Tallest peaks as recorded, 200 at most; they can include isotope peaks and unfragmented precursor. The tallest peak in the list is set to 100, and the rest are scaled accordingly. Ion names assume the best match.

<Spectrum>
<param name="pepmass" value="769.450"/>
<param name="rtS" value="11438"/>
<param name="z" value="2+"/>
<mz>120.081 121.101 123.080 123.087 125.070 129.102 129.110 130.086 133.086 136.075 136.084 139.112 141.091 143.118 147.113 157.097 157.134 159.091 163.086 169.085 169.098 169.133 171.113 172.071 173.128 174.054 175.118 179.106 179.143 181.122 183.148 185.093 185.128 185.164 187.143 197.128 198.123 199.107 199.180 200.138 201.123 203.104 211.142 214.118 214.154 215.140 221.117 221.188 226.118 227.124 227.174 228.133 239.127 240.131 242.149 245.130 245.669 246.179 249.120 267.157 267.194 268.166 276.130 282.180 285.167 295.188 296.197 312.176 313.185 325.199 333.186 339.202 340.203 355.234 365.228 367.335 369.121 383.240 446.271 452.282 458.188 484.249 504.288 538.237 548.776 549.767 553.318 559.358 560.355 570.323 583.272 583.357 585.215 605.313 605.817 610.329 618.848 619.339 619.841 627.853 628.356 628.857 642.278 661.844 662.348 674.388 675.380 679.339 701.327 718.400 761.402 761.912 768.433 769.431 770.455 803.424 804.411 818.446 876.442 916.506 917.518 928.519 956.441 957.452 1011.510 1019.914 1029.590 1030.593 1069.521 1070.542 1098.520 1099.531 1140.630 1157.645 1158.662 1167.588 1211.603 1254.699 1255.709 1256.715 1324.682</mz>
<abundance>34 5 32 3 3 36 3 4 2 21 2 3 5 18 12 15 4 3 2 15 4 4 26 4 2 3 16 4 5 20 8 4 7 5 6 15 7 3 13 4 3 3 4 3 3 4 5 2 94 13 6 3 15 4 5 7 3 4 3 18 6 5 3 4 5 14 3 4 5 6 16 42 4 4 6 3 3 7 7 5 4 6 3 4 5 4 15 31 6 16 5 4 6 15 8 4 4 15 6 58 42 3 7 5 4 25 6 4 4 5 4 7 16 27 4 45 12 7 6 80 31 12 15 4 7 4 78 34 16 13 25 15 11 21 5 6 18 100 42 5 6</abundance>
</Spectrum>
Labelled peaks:
143.118: a2
171.113: b2
173.128: int. LS-CO
175.118: y1
183.148: int. LP-CO
198.123: int. PQ-CO
199.180: int. LL-CO
201.123: int. LS
211.142: int. LP
214.154: int. QI-CO
226.118: int. PQ
227.174: int. LL
242.149: int. QI
333.186: y3
339.202: int. LPQ
340.203: int. LPQ isotope
355.234: int. QIL
446.271: y4
452.282: int. LLPQ
559.358: y5
570.323: y10-H2O 2+
618.848: y11-H2O 2+
619.339: y11-NH3 2+
619.841: y11-NH3 2+ isotope
627.853: y11 2+
628.356: y11 2+ isotope
628.857: y11 2+ 2nd isotope
674.388: y6
803.424: y7
916.506: y8
917.518: y8 isotope
1029.590: y9
1030.593: y9 isotope
1140.630: y10-NH3
1157.645: y10
1254.699: y11
1255.709: y11 isotope
1256.715: y11 2nd isotope
Ranking:
* GLLPQILEN[Deamidated]LLSAR 0.99
PTMs: deamidation on N9
Elemental formula: C69H120N18O21
Backbone bonds with an ion: 11 of 13
Protein: DNA polymerase delta catalytic subunit (POLD1, P28340)
Residues: 654-667
Species: Homo sapiens
Observed mass: 1536.885 Da
Residues the ladder does not order: G1-L2, S12-A13

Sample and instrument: Source species: Homo sapiens. Sample conditions: run type: fraction series; strain: HEK293; material: cells; dose: 1 mg peptide; fraction: 04. The protease used was trypsin. Fragmented using HCD.